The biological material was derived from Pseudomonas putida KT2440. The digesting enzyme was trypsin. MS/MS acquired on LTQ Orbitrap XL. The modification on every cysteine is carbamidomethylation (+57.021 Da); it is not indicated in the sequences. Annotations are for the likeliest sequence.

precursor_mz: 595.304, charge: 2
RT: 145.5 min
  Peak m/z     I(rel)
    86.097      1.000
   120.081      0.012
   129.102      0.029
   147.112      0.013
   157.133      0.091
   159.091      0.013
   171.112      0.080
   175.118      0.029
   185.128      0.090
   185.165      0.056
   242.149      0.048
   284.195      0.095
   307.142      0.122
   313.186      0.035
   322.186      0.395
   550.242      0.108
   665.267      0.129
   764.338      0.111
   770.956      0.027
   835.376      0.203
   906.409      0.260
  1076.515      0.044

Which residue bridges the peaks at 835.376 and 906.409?
It works out to 71.033, which fits alanine (A) (residue mass 71.037).

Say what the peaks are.
86.097 [immonium L/I]; 129.102 [y1-H2O]; 147.112 [y1]; 157.133 [internal IA-CO]; 159.091 [immonium W]; 171.112 [b2]; 185.128 [internal IA]; 242.149 [internal GIA]; 284.195 [b3]; 307.142 [y2]; 313.186 [internal GIAA]; 550.242 [y4]; 665.267 [y5]; 764.338 [y6]; 835.376 [y7]; 906.409 [y8]; 1076.515 [y10]

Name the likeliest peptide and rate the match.
LGIAAVDGWCK
Probability: 99%
Other contenders: -

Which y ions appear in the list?
y1, y2, y4, y5, y6, y7, y8 and y10.

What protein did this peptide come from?
Gluconate 2-dehydrogenase gamma subunit (PP_3384, Q88HH4), residues 138 to 148.

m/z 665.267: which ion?
m/z: 665.267 | Ion: y5 | Description: the last 5 residues (DGWCK), charge 1+

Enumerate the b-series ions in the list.
b2 and b3.